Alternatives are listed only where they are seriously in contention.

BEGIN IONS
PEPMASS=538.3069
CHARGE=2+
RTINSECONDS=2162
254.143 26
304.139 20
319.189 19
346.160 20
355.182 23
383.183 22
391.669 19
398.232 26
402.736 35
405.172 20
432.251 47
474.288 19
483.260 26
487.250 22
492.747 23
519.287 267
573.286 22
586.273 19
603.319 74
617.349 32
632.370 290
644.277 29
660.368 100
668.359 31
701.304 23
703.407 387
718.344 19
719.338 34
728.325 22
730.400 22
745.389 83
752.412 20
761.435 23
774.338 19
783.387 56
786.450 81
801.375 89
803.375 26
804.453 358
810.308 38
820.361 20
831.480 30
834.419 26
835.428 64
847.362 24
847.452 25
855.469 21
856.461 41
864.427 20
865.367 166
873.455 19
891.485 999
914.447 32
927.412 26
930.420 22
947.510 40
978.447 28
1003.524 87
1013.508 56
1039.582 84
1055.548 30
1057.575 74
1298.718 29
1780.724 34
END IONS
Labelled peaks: {"432.25": "y(3) +EKR", "519.29": "y(4) +S", "632.37": "y(5) +L", "703.41": "y(6) +A", "804.45": "y(7) +T", "891.49": "y(8) +S", "786.45": "y(7)-H2O"}
Ranking: {"ALSTALSEKR": "99%"}
Modifications: none | Chemical formula: C45H82N14O16 | Calculated monoisotopic mass: 1074.6033 Da | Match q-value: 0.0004 | Species: Homo sapiens | Observed mass: 1074.599 Da | Cleavage: one end was not made by the enzyme | Order not shown by the fragments: A1-L2, E8-R10

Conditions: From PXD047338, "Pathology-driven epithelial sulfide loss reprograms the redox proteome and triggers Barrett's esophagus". Origin (species): Homo sapiens. Conditions of this sample: material: esophageal biopsy. Protease used: trypsin. Which instrument? timsTOF Pro 2.